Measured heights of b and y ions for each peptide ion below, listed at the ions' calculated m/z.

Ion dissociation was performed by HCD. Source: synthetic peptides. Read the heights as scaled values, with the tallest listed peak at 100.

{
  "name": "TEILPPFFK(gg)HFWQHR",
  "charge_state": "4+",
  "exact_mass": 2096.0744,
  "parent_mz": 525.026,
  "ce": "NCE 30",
  "peak_list": [[175.119, 9, "y1"], [231.098, 37, "b2"], [312.178, 4, "y2"], [344.182, 17, "b3"], [440.236, 5, "y3"], [455.725, 6, "y6(2+)"], [457.266, 11, "b4"], [515.262, 13, "y10(3+)"], [547.613, 100, "y11(3+)"], [554.318, 5, "b5"], [576.794, 7, "y7(2+)"], [626.316, 8, "y4"], [650.328, 18, "y8(2+)"], [723.863, 20, "y9(2+)"], [772.389, 57, "y10(2+)"], [773.384, 26, "y5"], [820.915, 64, "y11(2+)"], [877.457, 4, "y12(2+)"], [910.443, 7, "y6"]]
}

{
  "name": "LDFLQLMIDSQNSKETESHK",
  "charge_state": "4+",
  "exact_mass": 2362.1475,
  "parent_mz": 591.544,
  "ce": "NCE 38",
  "peak_list": [[147.113, 22, "y1"], [229.118, 56, "b2"], [284.172, 26, "y2"], [371.204, 31, "y3"], [376.187, 100, "b3"], [429.719, 1, "y7(2+)"], [473.235, 2, "y8(2+)"], [489.271, 33, "b4"], [500.246, 9, "y4"], [530.257, 10, "y9(2+)"], [594.286, 2, "y10(2+)"], [601.294, 33, "y5"], [617.329, 46, "b5"], [637.802, 50, "y11(2+)"], [695.316, 70, "y12(2+)"], [730.337, 21, "y6"], [730.413, 12, "b6"], [751.858, 49, "y13(2+)"], [817.378, 18, "y14(2+)"], [858.432, 20, "y7"], [861.454, 2, "b7"], [873.920, 6, "y15(2+)"], [945.464, 25, "y8"], [1059.506, 30, "y9"], [1187.565, 4, "y10"], [1274.597, 5, "y11"], [1389.624, 6, "y12"]]
}

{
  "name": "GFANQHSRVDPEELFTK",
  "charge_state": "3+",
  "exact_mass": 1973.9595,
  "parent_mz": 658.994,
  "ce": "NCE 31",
  "peak_list": [[147.113, 27, "y1"], [205.097, 60, "b2"], [248.160, 35, "y2"], [276.134, 13, "b3"], [390.177, 6, "b4"], [395.229, 18, "y3"], [432.229, 9, "y7(2+)"], [449.718, 14, "b8(2+)"], [499.252, 2, "b9(2+)"], [508.313, 14, "y4"], [518.236, 3, "b5"], [556.765, 97, "b10(2+)"], [605.292, 2, "b11(2+)"], [617.327, 9, "y10(2+)"], [637.356, 7, "y5"], [655.295, 7, "b6"], [660.843, 39, "y11(2+)"], [669.813, 7, "b12(2+)"], [729.373, 42, "y12(2+)"], [734.334, 46, "b13(2+)"], [742.327, 2, "b7"], [766.398, 2, "y6"], [790.876, 30, "b14(2+)"], [793.402, 23, "y13(2+)"], [850.424, 46, "y14(2+)"], [863.451, 100, "y7"], [885.942, 78, "y15(2+)"], [914.934, 2, "b16(2+)"], [978.478, 3, "y8"], [1112.523, 11, "b10"]]
}